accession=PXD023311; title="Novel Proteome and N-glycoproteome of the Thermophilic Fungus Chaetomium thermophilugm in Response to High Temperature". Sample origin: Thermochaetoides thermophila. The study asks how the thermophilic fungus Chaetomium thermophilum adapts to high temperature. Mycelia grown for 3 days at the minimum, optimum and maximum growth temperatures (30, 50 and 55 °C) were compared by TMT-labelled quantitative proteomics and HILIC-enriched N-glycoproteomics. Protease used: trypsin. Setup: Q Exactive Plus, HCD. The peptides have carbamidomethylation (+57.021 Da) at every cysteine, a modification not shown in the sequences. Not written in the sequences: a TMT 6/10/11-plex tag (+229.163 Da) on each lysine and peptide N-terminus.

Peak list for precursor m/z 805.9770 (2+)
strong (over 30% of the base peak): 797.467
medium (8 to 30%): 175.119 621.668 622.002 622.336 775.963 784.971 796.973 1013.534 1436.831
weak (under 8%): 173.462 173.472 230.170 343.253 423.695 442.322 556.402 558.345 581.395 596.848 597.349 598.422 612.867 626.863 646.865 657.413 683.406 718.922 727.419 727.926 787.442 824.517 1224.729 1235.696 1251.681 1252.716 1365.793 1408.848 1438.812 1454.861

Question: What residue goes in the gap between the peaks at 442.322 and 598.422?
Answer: The difference is 156.100, which corresponds to arginine (R), residue mass 156.101.

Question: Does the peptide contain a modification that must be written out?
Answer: Nope.

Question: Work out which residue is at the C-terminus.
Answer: Arginine (R)

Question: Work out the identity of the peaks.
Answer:
mz,ion
175.119,y1
230.170,cleaved tag
343.253,b1
442.322,b2
581.395,b3-NH3
598.422,b3
626.863,b10++
683.406,b11++
718.922,b12++
787.442,y8
796.973,p-H2O++
797.467,p-NH3++
824.517,b5
1013.534,y10
1224.729,a10
1235.696,b10-NH3
1251.681,y12-NH3
1252.716,b10
1365.793,b11
1408.848,a12
1436.831,b12

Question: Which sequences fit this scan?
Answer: LVRPEQSGGVIAR [0.99]

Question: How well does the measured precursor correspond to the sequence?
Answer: The theoretical value, m/z 805.9806, yields a relative error of -4.5 ppm.

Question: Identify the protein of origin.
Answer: Uncharacterized protein (CTHT_0012340, G0S149, Chaetomium thermophilum), residues 158 to 170.

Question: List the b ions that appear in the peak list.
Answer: b1, b2, b3, b5, b10, b11 and b12.